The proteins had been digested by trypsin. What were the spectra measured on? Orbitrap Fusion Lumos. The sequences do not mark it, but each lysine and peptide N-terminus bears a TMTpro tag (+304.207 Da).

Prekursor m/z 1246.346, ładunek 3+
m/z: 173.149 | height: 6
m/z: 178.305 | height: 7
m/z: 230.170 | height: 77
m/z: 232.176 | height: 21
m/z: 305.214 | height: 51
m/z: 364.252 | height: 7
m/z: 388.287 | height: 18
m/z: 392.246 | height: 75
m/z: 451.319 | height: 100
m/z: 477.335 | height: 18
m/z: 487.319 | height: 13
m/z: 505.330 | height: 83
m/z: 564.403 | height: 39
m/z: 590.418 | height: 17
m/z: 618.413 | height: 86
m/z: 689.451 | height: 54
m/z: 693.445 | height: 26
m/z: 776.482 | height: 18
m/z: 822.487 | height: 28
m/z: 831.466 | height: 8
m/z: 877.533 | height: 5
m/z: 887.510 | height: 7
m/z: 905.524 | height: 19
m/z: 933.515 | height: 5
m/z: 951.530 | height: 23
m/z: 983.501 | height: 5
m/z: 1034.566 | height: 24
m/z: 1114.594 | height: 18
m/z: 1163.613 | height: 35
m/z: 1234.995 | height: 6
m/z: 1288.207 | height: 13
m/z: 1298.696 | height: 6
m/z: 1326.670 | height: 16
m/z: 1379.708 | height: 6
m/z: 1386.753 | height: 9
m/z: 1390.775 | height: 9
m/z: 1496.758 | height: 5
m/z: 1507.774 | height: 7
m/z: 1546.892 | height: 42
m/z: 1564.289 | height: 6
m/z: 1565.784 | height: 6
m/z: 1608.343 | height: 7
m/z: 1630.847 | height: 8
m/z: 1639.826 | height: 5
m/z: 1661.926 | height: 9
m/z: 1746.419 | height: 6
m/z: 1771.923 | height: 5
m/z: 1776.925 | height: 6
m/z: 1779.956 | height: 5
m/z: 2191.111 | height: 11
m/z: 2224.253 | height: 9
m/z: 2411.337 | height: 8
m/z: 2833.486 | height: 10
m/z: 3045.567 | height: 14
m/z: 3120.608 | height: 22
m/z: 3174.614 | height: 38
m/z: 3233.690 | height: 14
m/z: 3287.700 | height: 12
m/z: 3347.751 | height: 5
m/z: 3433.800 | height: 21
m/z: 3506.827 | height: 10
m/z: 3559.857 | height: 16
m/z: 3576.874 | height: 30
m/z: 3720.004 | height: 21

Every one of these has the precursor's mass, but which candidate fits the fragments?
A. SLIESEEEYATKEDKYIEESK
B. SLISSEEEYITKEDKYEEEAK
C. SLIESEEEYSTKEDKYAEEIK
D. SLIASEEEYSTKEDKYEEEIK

D fits best. b and y ions with a match: 4 for A, 5 for B, 7 for C and 20 for D.

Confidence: firm, 99%
Peak identities:
305.214 whole tag
364.252 a1
392.246 b1
451.319 y1
477.335 a2
487.319 b2-H2O
505.330 b2
564.403 y2
590.418 a3
618.413 b3
689.451 b4
693.445 y3
776.482 b5
822.487 y4
831.466 y8++
877.533 a6
887.510 b6-H2O
905.524 b6
933.515 y5-H2O
951.530 y5
1034.566 b7
1114.594 y6
1163.613 b8
1326.670 b9
1546.892 y7
1608.343 y19-NH3++
1661.926 y8
2191.111 b14
2411.337 y12